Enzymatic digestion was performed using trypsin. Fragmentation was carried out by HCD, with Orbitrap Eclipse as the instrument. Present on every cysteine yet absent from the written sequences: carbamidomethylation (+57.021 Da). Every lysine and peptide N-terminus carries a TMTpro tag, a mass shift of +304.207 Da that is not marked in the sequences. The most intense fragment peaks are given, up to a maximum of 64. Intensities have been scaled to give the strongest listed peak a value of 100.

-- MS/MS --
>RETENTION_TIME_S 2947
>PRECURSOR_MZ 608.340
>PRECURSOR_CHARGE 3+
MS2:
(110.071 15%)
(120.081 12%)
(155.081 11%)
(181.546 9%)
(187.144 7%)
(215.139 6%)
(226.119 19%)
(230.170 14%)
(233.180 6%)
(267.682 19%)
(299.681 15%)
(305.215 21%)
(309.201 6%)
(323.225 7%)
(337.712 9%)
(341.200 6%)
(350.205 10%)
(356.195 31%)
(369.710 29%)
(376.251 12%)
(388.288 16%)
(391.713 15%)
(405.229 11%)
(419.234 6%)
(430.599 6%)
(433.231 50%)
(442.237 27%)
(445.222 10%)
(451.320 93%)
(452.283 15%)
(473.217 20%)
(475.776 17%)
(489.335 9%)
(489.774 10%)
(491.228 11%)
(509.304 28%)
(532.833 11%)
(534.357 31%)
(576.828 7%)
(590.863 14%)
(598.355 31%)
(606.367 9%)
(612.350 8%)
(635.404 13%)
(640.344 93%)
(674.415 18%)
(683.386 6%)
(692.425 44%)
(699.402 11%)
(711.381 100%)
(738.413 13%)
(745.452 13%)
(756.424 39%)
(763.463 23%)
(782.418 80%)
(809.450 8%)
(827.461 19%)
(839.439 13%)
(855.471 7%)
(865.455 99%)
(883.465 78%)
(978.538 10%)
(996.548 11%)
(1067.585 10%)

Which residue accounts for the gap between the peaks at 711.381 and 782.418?
Delta = 71.037; match: alanine (A) (residue mass 71.037).

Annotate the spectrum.
y1 +K at 451.32, y2 +M[Oxidation] at 598.36, y2^2+ at 299.68, y3 +T at 699.40, y3^2+ at 350.21, y4 +G at 756.42, y5 +A at 827.46, b1 +F at 452.28, b2 +G at 509.30, b3 +M at 640.34, b4 +A at 711.38, b5 +A at 782.42, b6 +T at 883.47, b7 +L at 996.55, b8 +A at 1067.59, y2-CH4SO at 534.36, y2-CH4SO^2+ at 267.68, y3-CH4SO at 635.40, y3-H2O^2+ at 341.20, y4-CH4SO at 692.43, y4-H2O at 738.41, y4-H2O^2+ at 369.71, y5-CH4SO at 763.46, y5-H2O at 809.45, y5-H2O^2+ at 405.23, b6-H2O at 865.46, b7-H2O at 978.54, a3 at 612.35, a4 at 683.39, a6 at 855.47, internal TL-CO at 187.14, internal TL at 215.14, imm(F) at 120.08, cleaved tag at 305.22

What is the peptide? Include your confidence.
  FGMAATLAGTM[Oxidation]K - 0.99

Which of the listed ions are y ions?
y1, y2, y3, y4 and y5.

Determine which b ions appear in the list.
b1, b2, b3, b4, b5, b6, b7 and b8.

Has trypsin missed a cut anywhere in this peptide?
No missed sites.

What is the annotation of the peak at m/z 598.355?
At m/z 598.355 the ion is y2, which denotes the last 2 residues (MK), charge 1+.